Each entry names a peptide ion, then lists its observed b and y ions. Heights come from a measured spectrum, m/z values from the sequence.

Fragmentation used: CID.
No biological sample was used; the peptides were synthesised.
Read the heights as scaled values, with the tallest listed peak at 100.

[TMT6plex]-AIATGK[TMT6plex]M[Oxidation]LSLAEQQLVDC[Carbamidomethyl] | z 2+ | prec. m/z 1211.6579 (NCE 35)
393.14	1	y_3+
414.29	5	b_2+
485.33	7	b_3+
506.23	1	y_4+
586.38	5	b_4+
634.29	4	y_5+
643.40	2	b_5+
674.41	2	b_9++
730.95	6	b_10++
762.35	3	y_6+
766.47	9	b_11++
830.99	14	b_12++
891.39	2	y_7+
895.02	21	b_13++
918.97	4	y_14++
959.05	55	b_14++
969.50	4	y_15++
1000.66	12	b_6+
1015.59	100	b_15++
1065.12	89	b_16++
1075.51	4	y_9+
1122.64	66	b_17++
1147.69	9	b_7+
1162.54	5	y_10+
1260.78	11	b_8+
1347.81	7	b_9+
1460.89	15	b_10+
1531.93	9	b_11+
1660.97	12	b_12+
1789.03	5	b_13+
1836.94	2	y_14+
1917.09	2	b_14+
1937.99	2	y_15+

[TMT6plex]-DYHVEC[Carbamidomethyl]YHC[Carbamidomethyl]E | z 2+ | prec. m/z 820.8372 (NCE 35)
308.09	11	y_2+
345.20	22	b_1+
437.22	10	b_5++
445.15	29	y_3+
508.26	12	b_2+
517.23	27	b_6++
598.77	20	b_7++
608.21	10	y_4+
645.32	38	b_3+
648.74	2	y_9++
667.30	100	b_8++
744.39	41	b_4+
747.31	40	b_9++
768.24	29	y_5+
873.43	48	b_5+
897.29	19	y_6+
996.35	11	y_7+
1033.46	24	b_6+
1133.41	7	y_8+
1196.52	50	b_7+
1296.48	13	y_9+
1333.58	12	b_8+

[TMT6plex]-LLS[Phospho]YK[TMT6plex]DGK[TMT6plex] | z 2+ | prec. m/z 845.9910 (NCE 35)
343.25	12	b_1+
376.28	17	y_1+
433.30	100	y_2+
456.34	15	b_2+
548.32	11	y_3+
618.33	8	y_6++
629.85	3	b_6++
658.36	22	b_7++
674.87	5	y_7++
786.40	5	b_4+
905.58	5	y_4+
1068.65	30	y_5+
1143.66	5	b_5+
1235.64	6	y_6+
1258.68	64	b_6+
1315.71	3	b_7+
1348.73	4	y_7+

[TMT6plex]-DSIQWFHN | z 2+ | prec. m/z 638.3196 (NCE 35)
270.12	18	y_2+
345.20	4	b_1+
417.19	8	y_3+
432.23	4	b_2+
545.31	8	b_3+
572.29	84	b_7++
603.27	11	y_4+
673.37	38	b_4+
731.33	3	y_5+
844.41	1	y_6+
859.45	49	b_5+
931.44	4	y_7+
1006.52	100	b_6+
1143.58	1	b_7+

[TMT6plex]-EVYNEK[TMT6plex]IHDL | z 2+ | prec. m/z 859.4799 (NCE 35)
359.21	5	b_1+
384.19	2	y_3+
458.28	5	b_2+
611.35	7	b_6++
621.34	3	b_3+
667.89	9	b_7++
735.39	4	b_4+
736.42	25	b_8++
793.93	100	b_9++
864.43	2	b_5+
983.57	2	y_6+
1097.62	3	y_7+
1221.69	4	b_6+
1260.68	5	y_8+
1334.77	6	b_7+
1359.75	4	y_9+

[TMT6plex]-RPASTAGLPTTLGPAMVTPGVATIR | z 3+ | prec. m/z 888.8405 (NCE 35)
357.22	2	y_7++
371.72	2	b_5++
386.27	3	b_1+
389.25	1	y_3+
407.24	2	b_6++
407.74	1	y_8++
435.75	4	b_7++
460.29	4	y_4+
492.30	12	b_8++
540.82	5	b_9++
559.36	1	y_5+
591.35	7	b_10++
606.84	10	y_12++
616.38	3	y_6+
635.35	4	y_13++
641.39	27	b_4+
691.89	2	y_14++
698.41	49	b_12++
713.43	60	y_7+
726.92	100	b_13++
742.44	2	b_5+
775.45	6	b_14++
810.97	64	b_15++
813.48	3	b_6+
814.48	56	y_8+
841.47	14	y_17++
870.50	5	b_7+
876.49	23	b_16++
913.55	43	y_9+
926.02	40	b_17++
976.55	40	b_18++
983.58	42	b_8+
1044.59	25	y_10+
1053.58	2	b_20++
1091.60	2	y_23++
1103.12	5	b_21++
1115.62	7	y_11+
1138.64	2	b_22++
1181.68	5	b_10+
1189.16	2	b_23++
1212.68	52	y_12+
1245.70	1	b_24++
1269.70	55	y_13+
1282.73	5	b_11+
1382.78	7	y_14+
1395.82	16	b_12+
1452.84	20	b_13+
1483.83	2	y_15+
1681.93	3	y_17+

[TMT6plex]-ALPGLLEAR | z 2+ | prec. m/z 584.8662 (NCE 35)
175.12	5	y_1+
246.16	65	y_2+
301.21	48	b_1+
375.20	1	y_3+
378.22	1	y_7++
414.29	66	b_2+
488.28	2	y_4+
511.34	2	b_3+
568.37	11	b_4+
601.37	2	y_5+
658.39	5	y_6+
681.45	43	b_5+
755.44	100	y_7+
794.53	26	b_6+
868.53	25	y_8+
923.58	89	b_7+
994.61	14	b_8+

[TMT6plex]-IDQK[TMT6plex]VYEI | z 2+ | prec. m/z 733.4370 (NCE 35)
343.25	10	b_1+
458.28	61	b_2+
472.30	18	b_4++
504.80	1	y_6++
521.84	44	b_5++
523.28	3	y_4+
562.31	1	y_7++
586.34	7	b_3+
603.37	58	b_6++
667.89	100	b_7++
880.53	5	y_5+
943.60	2	b_4+
1008.59	40	y_6+
1042.67	2	b_5+
1123.62	16	y_7+

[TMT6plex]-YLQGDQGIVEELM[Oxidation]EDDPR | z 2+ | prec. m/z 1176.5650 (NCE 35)
387.20	4	y_3+
393.23	8	b_1+
506.32	12	b_2+
634.38	15	b_3+
691.40	4	b_4+
806.42	100	b_5+
891.39	8	y_7+
934.48	15	b_6+
991.50	12	b_7+
1020.43	8	y_8+
1104.59	27	b_8+
1149.47	8	y_9+
1203.66	23	b_9+
1248.54	8	y_10+
1332.70	23	b_10+
1418.65	8	y_12+
1461.74	23	b_11+
1546.71	23	y_13+
1574.83	15	b_12+
1718.75	8	y_15+
1965.93	15	b_15+

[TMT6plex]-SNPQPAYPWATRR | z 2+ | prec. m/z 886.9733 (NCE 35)
317.20	8	b_1+
431.25	48	b_2+
432.27	8	y_3+
528.30	5	b_3+
559.30	5	y_9++
623.33	2	y_10++
656.36	55	b_4+
671.85	32	y_11++
689.38	2	y_5+
728.88	20	y_12++
753.41	5	b_5+
786.44	32	y_6+
799.92	100	b_12++
824.45	25	b_6+
949.50	5	y_7+
987.51	60	b_7+
1084.56	2	b_8+
1117.59	22	y_9+
1270.64	10	b_9+
1341.68	5	b_10+
1342.70	20	y_11+
1442.73	5	b_11+
1598.83	85	b_12+